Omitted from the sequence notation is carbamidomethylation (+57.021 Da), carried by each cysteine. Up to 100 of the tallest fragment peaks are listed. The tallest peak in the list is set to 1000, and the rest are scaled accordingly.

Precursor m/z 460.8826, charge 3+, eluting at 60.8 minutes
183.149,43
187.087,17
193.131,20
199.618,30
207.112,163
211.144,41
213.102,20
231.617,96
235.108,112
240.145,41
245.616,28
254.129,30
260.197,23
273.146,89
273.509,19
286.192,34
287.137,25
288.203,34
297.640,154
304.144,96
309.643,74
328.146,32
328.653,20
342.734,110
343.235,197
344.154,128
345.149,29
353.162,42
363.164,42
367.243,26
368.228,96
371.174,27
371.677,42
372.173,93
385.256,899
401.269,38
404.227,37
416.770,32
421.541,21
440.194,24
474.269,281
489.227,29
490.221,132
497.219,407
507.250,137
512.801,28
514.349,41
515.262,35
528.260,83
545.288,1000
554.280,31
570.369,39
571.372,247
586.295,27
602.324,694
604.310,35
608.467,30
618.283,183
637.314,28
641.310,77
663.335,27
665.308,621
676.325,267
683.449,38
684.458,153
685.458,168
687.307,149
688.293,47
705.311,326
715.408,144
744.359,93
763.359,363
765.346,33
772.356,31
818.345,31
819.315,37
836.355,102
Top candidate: RM[+15.9949]WQSMCPLR (99%)
Molecular formula: C57H93N19O15S3
Precursor error: -0.1 ppm
Share of listed intensity explained: 48%
Cleavages seen: 7 of 9
Order taken from the database: R1-M2, L9-R10
Peak labels: 183.15: int(PL-28) | 193.13: y3^2 | 211.14: int(PL) | 240.15: b2-64 | 245.62: b3^2 | 273.15: y4^2 | 288.20: y2 | 304.14: b2 | 309.64: b4^2 | 344.15: b5-18^2 | 353.16: b5^2 | 367.24: y3-18 | 368.23: y3-17 | 371.17: int(CPL) | 385.26: y3 | 490.22: b3 | 528.26: y4-17 | 545.29: y4 | 554.28: b4-64 | 618.28: b4 | 676.33: y5 | 687.31: b5-18 | 688.29: b5-17 | 705.31: b5 | 763.36: y6 | 772.36: b6-64 | 818.35: b6-18 | 819.32: b6-17 | 836.36: b6

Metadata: Sample organism: Homo sapiens. Experimental condition: run type: fraction series; material: cell lysate tryptic digest; method: 2D SCX-RP UHPLC-MS/MS, long gradients; fraction: SCX 500 mM salt step. Digestion of the proteins employed trypsin. The spectra were recorded with HCD fragmentation.